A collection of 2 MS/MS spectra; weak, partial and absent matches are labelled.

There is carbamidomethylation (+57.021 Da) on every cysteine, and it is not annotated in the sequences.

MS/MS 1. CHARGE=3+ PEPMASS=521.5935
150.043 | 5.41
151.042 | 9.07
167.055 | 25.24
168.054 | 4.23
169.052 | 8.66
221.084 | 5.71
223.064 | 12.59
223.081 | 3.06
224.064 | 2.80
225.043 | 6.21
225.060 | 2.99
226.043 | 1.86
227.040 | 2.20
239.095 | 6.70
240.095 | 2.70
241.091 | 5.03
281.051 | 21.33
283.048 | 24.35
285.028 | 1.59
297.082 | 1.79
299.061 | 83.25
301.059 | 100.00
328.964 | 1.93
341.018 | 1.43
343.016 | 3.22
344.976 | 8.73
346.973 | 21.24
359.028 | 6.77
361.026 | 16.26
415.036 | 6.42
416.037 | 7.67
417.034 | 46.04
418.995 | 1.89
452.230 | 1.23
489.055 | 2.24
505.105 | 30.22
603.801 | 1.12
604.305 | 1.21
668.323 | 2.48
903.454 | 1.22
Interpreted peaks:
903.45,y8
452.23,y8 2+
603.80,y11 2+
668.32,y12 2+
604.31,y11 2+ 13C
Candidates:
  AGVETTTPSKQSNN[+0.9840]K, probability 0.35
  AGVETTTPSKQSN[+0.9840]NK, probability 0.15

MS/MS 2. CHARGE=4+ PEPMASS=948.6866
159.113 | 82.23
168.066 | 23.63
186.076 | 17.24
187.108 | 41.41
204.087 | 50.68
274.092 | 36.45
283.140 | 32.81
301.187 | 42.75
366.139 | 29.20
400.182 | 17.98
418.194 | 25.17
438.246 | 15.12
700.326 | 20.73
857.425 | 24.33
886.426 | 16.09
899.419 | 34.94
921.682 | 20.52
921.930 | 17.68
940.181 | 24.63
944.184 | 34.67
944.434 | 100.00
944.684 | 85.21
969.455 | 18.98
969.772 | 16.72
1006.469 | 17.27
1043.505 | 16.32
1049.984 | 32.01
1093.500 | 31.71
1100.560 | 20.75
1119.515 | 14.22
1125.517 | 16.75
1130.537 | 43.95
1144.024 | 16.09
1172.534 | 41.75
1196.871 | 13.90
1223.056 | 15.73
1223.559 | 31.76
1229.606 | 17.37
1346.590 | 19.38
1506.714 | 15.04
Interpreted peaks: none made
Candidates: not identified

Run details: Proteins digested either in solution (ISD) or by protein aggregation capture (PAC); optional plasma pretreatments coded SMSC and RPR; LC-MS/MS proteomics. Recorded for this sample: material: plasma. The protein sample was treated with trypsin for digestion. Fragmentation by HCD.